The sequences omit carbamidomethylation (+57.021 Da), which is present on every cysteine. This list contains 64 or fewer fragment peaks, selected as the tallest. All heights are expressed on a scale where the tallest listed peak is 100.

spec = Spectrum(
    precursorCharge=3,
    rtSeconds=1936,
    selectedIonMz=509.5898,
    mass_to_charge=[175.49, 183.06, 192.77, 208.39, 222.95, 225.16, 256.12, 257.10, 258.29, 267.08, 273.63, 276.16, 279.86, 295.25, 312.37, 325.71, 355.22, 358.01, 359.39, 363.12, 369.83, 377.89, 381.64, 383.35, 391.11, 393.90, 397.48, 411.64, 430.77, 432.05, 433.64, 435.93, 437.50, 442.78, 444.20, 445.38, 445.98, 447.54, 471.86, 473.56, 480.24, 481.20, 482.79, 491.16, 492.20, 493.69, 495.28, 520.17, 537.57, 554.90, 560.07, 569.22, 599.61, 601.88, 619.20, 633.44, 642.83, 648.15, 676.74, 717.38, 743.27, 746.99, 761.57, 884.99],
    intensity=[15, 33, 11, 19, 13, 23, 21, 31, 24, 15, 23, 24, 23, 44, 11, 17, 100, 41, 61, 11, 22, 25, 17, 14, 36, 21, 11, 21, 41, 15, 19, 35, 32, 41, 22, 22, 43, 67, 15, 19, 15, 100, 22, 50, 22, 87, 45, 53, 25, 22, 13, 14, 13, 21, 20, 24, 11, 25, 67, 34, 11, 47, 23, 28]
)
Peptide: FKEDVFQLTDER
Certainty: 95%
Close rivals: none in contention
Mods: none
Chemical formula: C68H103N17O23
Monoisotopic mass: 1525.7413 Da
Precursor error: +4.1 ppm
Explained intensity: 17%
Species: Trichococcus patagoniensis
Neutral mass: 1525.748 Da
Order not shown by the fragments: F1-K2, E3-V5, L8-T9, D10-E11
Peak identities:
- 276.16: b2
- 381.64: y6^2+
- 447.54: b7^2+
- 520.17: y4 or b4
- 554.90: b9^2+
- 619.20: b5
- 633.44: y5
- 676.74: b11^2+
- 761.57: y6

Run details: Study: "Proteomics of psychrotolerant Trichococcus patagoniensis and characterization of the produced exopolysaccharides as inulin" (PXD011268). Sample from Trichococcus patagoniensis. Sample details: strain: DSM 18806T; material: cells; treatment: growth at 30 °C; extract: French press lysate, in-gel tryptic digest; fraction: gel slice b. The protein sample was treated with trypsin for digestion. Instrument and fragmentation method: LTQ Orbitrap, CID. Fragment masses are of low resolution, good to about 0.5 m/z.